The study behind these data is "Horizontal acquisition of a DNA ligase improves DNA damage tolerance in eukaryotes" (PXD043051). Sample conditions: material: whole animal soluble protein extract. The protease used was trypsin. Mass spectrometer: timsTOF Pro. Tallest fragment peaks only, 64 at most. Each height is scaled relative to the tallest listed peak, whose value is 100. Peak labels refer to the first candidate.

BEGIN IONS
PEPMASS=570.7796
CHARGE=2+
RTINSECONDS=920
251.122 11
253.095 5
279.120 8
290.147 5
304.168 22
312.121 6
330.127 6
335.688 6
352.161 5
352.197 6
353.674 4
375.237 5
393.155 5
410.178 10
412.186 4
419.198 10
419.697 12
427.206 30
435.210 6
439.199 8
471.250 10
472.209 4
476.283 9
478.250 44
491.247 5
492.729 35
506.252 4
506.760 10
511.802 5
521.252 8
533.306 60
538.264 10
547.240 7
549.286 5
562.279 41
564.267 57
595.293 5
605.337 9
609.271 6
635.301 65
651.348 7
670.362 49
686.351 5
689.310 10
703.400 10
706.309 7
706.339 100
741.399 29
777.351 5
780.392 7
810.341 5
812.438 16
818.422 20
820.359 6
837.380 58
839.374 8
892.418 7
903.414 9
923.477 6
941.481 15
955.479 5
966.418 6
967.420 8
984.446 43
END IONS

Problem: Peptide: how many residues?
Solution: The peptide has 10 residues.

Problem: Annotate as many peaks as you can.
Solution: 290.15 y(2) | 427.21 y(3) | 564.27 y(4) | 635.30 y(5) | 706.34 y(6) | 353.67 y(6)^2+ | 837.38 y(7) | 419.20 y(7)^2+ | 984.45 y(8) | 492.73 y(8)^2+ | 304.17 b(3) | 435.21 b(4) | 506.25 b(5) | 966.42 b(9) | 410.18 y(3)-17 | 547.24 y(4)-17 | 689.31 y(6)-17 | 820.36 y(7)-17 | 967.42 y(8)-17 | 478.25 a(5) | 251.12 FM-28 internal | 253.10 HD internal | 279.12 FM internal

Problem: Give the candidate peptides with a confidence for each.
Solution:
1) GVFMAAHHDR	high

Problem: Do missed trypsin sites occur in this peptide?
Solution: No, none.